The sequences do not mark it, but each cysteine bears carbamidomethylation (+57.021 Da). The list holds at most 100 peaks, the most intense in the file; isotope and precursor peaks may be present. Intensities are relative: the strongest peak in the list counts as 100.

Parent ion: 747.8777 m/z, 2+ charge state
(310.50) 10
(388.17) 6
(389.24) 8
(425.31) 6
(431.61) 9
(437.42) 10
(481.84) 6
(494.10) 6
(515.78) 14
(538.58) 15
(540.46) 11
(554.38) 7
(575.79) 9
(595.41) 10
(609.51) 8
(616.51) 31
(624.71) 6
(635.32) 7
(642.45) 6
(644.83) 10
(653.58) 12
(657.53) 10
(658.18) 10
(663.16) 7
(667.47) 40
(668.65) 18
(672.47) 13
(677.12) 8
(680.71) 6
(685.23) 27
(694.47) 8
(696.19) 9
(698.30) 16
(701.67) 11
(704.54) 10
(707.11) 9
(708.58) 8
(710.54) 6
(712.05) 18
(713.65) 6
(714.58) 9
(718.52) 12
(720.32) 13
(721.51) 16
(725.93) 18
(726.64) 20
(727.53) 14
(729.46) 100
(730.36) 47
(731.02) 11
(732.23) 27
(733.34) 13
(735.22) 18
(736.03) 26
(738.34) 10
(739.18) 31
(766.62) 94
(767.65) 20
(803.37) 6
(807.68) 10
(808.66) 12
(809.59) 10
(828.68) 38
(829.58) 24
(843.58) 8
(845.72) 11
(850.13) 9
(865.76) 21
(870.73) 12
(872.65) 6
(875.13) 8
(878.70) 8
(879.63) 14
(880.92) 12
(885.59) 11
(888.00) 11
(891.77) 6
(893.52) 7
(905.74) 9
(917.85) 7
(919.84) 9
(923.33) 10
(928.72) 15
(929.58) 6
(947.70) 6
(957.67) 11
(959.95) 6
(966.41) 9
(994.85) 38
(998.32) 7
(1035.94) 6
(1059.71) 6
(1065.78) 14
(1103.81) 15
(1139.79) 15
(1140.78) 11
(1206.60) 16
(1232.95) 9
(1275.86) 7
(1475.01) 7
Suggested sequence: (-17.03)-QEFIDIVETVYR
Confidence: 0.99
Molecular formula: C69H103N15O22; Bond coverage: 7 of 11; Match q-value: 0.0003; Observed mass: 1493.741 Da
Peak annotations:
388.17	b3
437.42	y3
538.58	y4
616.51	b5
667.47	y5
668.65	y5 iso1
729.46	b6
730.36	b6 iso1
739.18	parent-H2O²⁺
766.62	y6
767.65	y6 iso1
828.68	b7
829.58	b7 iso1
879.63	y7
957.67	b8
994.85	y8
1139.79	b10-H2O

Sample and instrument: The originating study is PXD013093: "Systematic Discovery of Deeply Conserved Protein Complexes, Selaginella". The specimen is from Selaginella moellendorffii. Conditions of this sample: run type: fraction series; material: green tissue; extract: native protein extract, size exclusion chromatography; fraction: SEC fraction 30. Proteolysis: trypsin. What were the spectra measured on? Orbitrap Fusion Lumos. Fragments were measured at unit resolution, so match them within 0.5 m/z.